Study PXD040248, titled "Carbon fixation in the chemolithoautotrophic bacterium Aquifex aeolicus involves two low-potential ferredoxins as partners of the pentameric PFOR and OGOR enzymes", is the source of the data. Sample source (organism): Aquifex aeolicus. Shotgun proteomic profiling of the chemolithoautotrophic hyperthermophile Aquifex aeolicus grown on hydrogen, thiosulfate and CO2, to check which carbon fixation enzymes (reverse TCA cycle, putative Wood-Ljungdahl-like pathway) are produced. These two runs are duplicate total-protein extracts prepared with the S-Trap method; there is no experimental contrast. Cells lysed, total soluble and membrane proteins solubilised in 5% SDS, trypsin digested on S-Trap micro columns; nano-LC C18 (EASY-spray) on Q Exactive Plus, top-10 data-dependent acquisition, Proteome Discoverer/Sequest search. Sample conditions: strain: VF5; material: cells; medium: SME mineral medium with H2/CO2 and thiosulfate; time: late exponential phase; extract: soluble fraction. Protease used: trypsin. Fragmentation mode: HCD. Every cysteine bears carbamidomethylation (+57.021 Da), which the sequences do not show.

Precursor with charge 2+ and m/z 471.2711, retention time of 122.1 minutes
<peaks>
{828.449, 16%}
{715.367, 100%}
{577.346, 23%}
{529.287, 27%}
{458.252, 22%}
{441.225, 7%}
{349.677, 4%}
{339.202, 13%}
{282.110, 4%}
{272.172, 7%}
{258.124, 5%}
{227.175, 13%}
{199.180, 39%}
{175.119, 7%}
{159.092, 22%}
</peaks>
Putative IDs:
1) ILWAPWR [high]
Modified residues: none
Monoisotopic mass: 940.5283 Da
Intensity explained: 85%
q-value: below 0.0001
From protein: HIT domain-containing protein (ENJ61_01150, A0A7C5Q1W3)
Species: Aquifex aeolicus
Stretches of unproven order: P5-W6
Annotation:
<peaks>
{828.449, 16%} [y6]
{715.367, 100%} [y5]
{577.346, 23%} [none]
{529.287, 27%} [y4]
{458.252, 22%} [y3]
{441.225, 7%} [y3-NH3]
{349.677, 4%} [y5-NH3^2]
{339.202, 13%} [none]
{282.110, 4%} [none]
{272.172, 7%} [none]
{258.124, 5%} [internal-WA]
{227.175, 13%} [b2]
{199.180, 39%} [a2]
{175.119, 7%} [y1]
{159.092, 22%} [imm. W]
</peaks>